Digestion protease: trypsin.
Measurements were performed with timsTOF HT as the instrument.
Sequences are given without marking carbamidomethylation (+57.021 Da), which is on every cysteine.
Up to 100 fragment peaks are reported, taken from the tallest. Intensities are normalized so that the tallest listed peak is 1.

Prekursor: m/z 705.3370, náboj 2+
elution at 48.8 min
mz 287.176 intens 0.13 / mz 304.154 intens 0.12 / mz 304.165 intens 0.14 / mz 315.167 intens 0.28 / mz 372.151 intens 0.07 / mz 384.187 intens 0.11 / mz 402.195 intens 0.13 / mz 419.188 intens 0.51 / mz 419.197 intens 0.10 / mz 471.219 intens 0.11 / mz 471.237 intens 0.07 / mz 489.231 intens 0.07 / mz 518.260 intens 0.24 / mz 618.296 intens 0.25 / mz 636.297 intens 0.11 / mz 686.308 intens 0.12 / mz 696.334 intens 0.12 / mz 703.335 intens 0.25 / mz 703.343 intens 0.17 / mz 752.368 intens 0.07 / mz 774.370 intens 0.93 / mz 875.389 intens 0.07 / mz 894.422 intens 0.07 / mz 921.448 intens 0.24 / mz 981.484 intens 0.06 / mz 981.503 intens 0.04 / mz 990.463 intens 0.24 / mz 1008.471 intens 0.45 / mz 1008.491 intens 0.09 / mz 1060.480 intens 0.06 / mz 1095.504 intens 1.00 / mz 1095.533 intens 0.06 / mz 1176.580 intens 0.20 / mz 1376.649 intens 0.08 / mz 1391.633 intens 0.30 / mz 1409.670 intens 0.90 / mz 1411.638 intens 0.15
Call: SGAVSSFANAVDER
ID confidence: almost certain, 99%
Elemental formula: C58H92N18O23
Calculated mass: 1408.6583 Da
Error: +0.8 ppm
Bonds covered: 8 of 13
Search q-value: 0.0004
From protein: Internal (Core) protein (A0A6M4B765)
Measured neutral mass: 1408.659 Da
Specificity: one end was not made by the enzyme
Stretches of unproven order: S1-V4, N9-A10, E13-R14
Identified fragments: [(304.17, "y2"), (315.17, "b4"), (384.19, "b5-18"), (402.20, "b5"), (419.19, "y3"), (471.22, "b6-18"), (489.23, "b6"), (518.26, "y4"), (618.30, "b7-18"), (636.30, "b7"), (686.31, "y6-17"), (696.33, "precursor-18^2"), (703.34, "y6"), (774.37, "y7"), (875.39, "b10-17"), (921.45, "y8"), (990.46, "y9-18"), (1008.47, "y9"), (1095.50, "y10"), (1176.58, "y11-18"), (1409.67, "precursor")]